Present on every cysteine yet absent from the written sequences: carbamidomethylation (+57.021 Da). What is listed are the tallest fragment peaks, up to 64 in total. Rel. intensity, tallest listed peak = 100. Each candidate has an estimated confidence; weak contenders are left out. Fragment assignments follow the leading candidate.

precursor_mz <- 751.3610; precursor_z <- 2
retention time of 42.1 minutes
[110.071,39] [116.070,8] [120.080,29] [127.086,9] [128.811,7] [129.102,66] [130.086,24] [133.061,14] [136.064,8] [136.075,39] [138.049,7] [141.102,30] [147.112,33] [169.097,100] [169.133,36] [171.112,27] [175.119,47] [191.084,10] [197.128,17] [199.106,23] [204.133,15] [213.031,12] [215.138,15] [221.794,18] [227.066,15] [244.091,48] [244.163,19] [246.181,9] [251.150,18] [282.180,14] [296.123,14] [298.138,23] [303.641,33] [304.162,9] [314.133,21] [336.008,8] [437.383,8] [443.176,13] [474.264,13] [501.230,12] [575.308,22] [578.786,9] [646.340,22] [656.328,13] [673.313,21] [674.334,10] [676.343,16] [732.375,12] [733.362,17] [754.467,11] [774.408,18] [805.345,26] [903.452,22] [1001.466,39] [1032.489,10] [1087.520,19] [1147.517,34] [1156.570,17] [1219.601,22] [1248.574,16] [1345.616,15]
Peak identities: a2 at 129.10, y1 at 175.12, internal PTD-H2O at 296.12, y2 at 304.16, internal PTD at 314.13, internal PTDE at 443.18, y4 at 474.26, y5 at 575.31, y6 at 646.34, y12²⁺ at 673.31, y7 at 774.41, y8 at 903.45, y9 at 1032.49, y10 at 1147.52, y11 at 1248.57, y12 at 1345.62
Rank 1: GVPTDEEQATGLER
Certainty: 99%
Modified residues: none; Formula: C61H100N18O26; Precursor mass error: +1.2 ppm; Protein: Cytochrome c oxidase subunit 5B, mitochondrial (COX5B, P10606); Peptide ends: one end was not made by the enzyme

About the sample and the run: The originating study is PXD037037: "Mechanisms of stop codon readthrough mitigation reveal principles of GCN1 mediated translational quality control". The study's record names Caenorhabditis elegans and Homo sapiens. The protein sample was treated with trypsin for digestion. Fragmentation: HCD; instrument: Q Exactive HF.